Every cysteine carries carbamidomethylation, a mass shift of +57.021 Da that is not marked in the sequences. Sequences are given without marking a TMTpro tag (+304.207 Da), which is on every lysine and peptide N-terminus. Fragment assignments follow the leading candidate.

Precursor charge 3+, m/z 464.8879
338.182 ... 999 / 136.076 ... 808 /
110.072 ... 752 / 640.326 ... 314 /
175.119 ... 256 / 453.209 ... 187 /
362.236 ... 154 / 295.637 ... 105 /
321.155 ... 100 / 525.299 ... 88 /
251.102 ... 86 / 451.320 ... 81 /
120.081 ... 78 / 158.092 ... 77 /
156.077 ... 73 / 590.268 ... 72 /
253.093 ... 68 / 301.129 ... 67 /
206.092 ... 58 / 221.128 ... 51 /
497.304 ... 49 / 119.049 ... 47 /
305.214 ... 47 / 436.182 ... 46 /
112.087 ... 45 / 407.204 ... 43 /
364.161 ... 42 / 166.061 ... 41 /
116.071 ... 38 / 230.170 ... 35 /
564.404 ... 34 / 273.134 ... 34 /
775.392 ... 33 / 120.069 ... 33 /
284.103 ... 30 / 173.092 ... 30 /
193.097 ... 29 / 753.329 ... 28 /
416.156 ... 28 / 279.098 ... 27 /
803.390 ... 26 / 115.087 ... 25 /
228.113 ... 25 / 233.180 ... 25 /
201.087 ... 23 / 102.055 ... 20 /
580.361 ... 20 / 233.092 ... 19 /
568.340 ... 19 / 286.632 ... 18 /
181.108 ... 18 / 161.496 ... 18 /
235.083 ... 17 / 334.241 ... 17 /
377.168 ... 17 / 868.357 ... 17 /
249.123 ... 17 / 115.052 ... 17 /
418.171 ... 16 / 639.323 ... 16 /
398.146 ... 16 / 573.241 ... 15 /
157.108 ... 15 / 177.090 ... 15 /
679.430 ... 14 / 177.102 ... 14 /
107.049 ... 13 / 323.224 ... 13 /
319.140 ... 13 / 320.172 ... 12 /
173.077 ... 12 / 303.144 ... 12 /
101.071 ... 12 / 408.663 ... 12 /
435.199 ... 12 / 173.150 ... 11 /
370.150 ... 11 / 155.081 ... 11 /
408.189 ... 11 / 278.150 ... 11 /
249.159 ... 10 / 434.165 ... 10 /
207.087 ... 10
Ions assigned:
y1: 175.119
y2: 338.182
y3: 453.209
y4: 590.268
y4^2: 295.637
y5: 753.329
y5^2: 377.168
y6: 868.357
b1: 362.236
b2: 525.299
b3: 640.326
b4: 803.390
y1-H2O: 157.108
y1-NH3: 158.092
y2-H2O: 320.172
y2-NH3: 321.155
y3-H2O: 435.199
y3-NH3: 436.182
y4-NH3: 573.241
y4-H2O^2: 286.632
a1: 334.241
a2: 497.304
a4: 775.392
int(YD-CO): 251.102
int(HD): 253.093
int(YH-CO): 273.134
int(YD): 279.098
int(YH): 301.129
int(DYH): 416.156
immonium H: 110.072
immonium R-NH3: 112.087
immonium Y: 136.076
tag ion: 305.214
Potential peptides:
1. GYDYHDYR, probability 99%
Chemical formula: C57[13C]7H86N14[15N]2O19 | Mass error: -0.9 ppm | Share of listed intensity explained: 78% | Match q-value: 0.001 | Measured neutral mass: 1391.642 Da | Order not fixed by the main ion series: none

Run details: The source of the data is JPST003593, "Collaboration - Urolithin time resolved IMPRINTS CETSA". The sample under study is from Homo sapiens. Experimental condition: strain: HEK293; material: cells; fraction: 2. The digest was prepared with trypsin. Run on Q Exactive, fragmented with HCD.